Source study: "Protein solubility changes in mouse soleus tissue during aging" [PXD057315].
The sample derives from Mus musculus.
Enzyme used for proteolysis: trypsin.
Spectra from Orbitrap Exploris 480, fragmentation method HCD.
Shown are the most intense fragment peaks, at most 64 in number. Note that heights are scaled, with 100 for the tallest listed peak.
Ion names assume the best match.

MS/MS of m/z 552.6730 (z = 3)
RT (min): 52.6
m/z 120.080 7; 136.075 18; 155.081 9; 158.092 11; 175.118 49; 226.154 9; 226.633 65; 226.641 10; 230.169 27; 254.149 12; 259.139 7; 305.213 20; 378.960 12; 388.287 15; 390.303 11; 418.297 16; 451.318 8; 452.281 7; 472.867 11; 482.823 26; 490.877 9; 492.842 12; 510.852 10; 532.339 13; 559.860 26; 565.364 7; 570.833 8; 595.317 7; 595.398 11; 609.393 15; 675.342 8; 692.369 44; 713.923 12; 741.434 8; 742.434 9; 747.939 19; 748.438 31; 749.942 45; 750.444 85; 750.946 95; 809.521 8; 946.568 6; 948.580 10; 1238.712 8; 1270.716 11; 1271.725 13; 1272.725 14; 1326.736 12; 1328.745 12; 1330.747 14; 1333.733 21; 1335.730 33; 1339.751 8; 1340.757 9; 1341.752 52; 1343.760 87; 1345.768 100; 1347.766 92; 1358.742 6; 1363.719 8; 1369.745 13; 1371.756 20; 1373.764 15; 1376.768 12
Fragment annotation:
imm. Y: 136.075
y1-NH3: 158.092
y1: 175.118
y2-NH3: 259.139
cleaved tag: 305.213
a1: 390.303
b1: 418.297
b3 2+: 482.823
b2: 532.339
b5 2+: 559.860
y5: 595.317
b6 2+: 609.393
y6-NH3: 675.342
y6: 692.369
y8: 1238.712
Sequences that fit:
1) (tmtpro)-LNK(tmtpro)PGVYTR - 99%
Elemental formula: C63[13C]14H128N16[15N]4O19
Mass error: -2.7 ppm
Intensity explained: 20%
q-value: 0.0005
Source protein: Hepatocyte growth factor activator serine protease (Hgfac, Q9R098)
Position in protein: 623-631
Protein's organism: Mus musculus
Order not fixed by the main ion series: Y7-T8